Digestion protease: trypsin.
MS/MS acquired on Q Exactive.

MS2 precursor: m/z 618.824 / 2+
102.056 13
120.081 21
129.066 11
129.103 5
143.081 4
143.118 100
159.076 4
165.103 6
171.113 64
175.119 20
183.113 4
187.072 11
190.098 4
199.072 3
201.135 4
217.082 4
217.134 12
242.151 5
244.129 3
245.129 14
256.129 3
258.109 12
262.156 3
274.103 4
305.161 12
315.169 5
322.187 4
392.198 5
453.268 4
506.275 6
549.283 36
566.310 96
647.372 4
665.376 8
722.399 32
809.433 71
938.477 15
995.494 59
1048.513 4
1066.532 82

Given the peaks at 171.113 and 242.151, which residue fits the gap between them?
Observed 71.038, residue mass 71.037, matched to alanine (A).

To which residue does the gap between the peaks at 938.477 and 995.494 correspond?
The two peaks differ by 57.017; this matches glycine (G), residue mass 57.021.

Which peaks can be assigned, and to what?
* 175.119 = y1+
* 322.187 = y2+
* 566.310 = y4+
* 665.376 = y5+
* 722.399 = y6+
* 809.433 = y7+
* 938.477 = y8+
* 995.494 = y9+
* 1066.532 = y10+
* 171.113 = b2+
* 242.151 = b3+
* 305.161 = y2-NH3+
* 549.283 = y4-NH3+
* 1048.513 = y10-H2O+
* 143.118 = a2+
* 129.066 = int(AG)
* 159.076 = int(GE-CO)
* 187.072 = int(GE)
* 199.072 = int(ES-H2O)
* 217.082 = int(ES)
* 217.134 = int(PF-CO)
* 244.129 = int(SGV)
* 245.129 = int(PF)
* 258.109 = int(AGE)
* 274.103 = int(GES)
* 392.198 = int(PFF)
* 102.056 = Imm-E
* 120.081 = Imm-F

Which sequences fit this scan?
AVAGESGVPFFR
Confidence: 0.99

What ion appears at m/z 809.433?
Ion: y7+. m/z: 809.433. Corresponds to the last 7 residues (SGVPFFR), charge 1+.

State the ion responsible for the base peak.
The peak at m/z 143.118 belongs to a2+, i.e. the first 2 residues (AV), charge 1+, minus CO.